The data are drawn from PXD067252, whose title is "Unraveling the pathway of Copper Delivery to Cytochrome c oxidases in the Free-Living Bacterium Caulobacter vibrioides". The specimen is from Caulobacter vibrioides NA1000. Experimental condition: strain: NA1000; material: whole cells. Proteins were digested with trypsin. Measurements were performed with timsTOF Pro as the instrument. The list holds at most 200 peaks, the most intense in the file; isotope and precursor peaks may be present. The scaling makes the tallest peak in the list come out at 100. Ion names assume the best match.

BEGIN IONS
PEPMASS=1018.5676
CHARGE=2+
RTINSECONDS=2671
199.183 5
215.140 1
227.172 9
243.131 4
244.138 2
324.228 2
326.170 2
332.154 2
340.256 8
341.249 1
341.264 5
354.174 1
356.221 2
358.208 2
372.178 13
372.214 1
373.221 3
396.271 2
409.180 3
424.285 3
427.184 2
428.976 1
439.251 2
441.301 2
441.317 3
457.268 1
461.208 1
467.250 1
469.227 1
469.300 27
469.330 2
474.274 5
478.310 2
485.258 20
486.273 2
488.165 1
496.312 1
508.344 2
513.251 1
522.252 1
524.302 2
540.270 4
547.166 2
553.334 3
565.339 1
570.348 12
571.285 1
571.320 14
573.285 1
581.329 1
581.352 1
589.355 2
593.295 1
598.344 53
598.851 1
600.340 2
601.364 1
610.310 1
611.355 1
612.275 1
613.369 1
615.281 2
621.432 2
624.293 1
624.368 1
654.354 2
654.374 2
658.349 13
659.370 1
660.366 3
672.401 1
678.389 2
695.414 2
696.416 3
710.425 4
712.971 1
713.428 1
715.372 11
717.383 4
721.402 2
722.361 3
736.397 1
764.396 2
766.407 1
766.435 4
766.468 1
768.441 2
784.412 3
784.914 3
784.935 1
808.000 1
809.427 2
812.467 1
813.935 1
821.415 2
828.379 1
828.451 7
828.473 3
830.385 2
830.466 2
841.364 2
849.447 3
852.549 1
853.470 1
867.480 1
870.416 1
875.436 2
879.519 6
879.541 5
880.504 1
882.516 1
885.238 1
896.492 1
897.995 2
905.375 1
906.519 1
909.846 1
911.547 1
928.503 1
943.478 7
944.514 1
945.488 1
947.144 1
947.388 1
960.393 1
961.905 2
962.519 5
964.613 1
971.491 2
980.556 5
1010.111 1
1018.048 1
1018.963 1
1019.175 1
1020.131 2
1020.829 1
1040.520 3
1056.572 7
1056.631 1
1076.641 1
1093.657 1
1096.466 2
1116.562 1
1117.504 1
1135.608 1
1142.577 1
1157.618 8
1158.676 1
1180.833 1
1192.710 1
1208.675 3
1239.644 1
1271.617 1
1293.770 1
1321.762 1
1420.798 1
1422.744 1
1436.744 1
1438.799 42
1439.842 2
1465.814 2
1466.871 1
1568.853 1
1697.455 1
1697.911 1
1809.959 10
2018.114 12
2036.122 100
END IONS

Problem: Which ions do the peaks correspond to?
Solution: [(199.183, "a2+"), (215.140, "LT internal"), (227.172, "b2+"), (340.256, "b3+"), (372.178, "LEE internal"), (373.221, "y3+"), (427.184, "EEPA internal"), (469.227, "LEEP internal"), (469.300, "b4+"), (474.274, "y4+"), (485.258, "ILEE internal"), (496.312, "PALTL internal"), (570.348, "a5+"), (571.320, "y5+"), (598.344, "b5+"), (658.349, "y6+"), (715.372, "y7+"), (766.435, "b7+"), (784.412, "y15++"), (784.914, "y15++ isotope"), (828.451, "y8+"), (879.519, "b8+"), (896.492, "y17-H2O++"), (943.478, "y9+"), (980.556, "b9+"), (1056.572, "y10+"), (1093.657, "b10+"), (1157.618, "y11+"), (1208.675, "b11+"), (1293.770, "a12+"), (1321.762, "b12+"), (1420.798, "y14-H2O+"), (1438.799, "y14+"), (1465.814, "b14+"), (1809.959, "y17+"), (2036.122, "precursor+")]

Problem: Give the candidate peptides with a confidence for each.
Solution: IILEEPALTLDLGSPTPTR
Probability correct: 99%

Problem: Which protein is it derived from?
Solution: LptC-related lipopolysaccharide assembly protein (CCNA_03716, A0A0H3CE40), residues 115 to 133.